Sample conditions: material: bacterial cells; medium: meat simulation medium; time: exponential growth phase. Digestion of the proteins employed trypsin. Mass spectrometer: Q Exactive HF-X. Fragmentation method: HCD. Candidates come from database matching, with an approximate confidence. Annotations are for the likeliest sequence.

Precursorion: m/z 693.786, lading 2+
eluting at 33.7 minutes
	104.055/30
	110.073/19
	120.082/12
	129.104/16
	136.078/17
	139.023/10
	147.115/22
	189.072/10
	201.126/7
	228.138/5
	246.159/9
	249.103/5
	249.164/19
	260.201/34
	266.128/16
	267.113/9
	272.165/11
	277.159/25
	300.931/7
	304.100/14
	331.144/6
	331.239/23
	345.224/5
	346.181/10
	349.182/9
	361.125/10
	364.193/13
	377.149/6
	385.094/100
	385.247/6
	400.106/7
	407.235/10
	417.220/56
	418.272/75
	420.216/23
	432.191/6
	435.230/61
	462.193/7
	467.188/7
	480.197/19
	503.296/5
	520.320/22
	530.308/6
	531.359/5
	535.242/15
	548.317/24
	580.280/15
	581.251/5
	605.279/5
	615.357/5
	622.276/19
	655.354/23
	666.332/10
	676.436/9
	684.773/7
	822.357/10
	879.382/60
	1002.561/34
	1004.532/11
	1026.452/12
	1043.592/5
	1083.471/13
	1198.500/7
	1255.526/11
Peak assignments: 147.115 y1 +K, 420.216 y4 +ASD, 535.242 y5 +N(deam), 622.276 y6 +S, 822.357 y8 +EA, 879.382 y9 +G, 1026.452 y10 +F, 1083.471 y11 +G, 1198.500 y12 +D, 1255.526 y13 +G, 189.072 b2 +MG, 304.100 b3 +D, 361.125 b4 +G, 129.104 y1-18, 377.149 internal-GDGF, 104.055 M immonium, 120.082 F immonium
Assignment: MGDGFGEASN(deam)ASDK
Confidence in the match: 0.99
Other possibilities: none
Elemental formula: C55H83N15O25S
Calculated mass: 1385.5405 Da
Share of listed intensity explained: 26%
Cleavages seen: 10 of 13
Protein: DUF3533 domain-containing protein (CNY62_10270, A0A291C051)
Location: 177-190
Protein's organism: Brochothrix thermosphacta
Neutral mass: 1385.557 Da
Order not fixed by the main ion series: E7-A8, A11-D13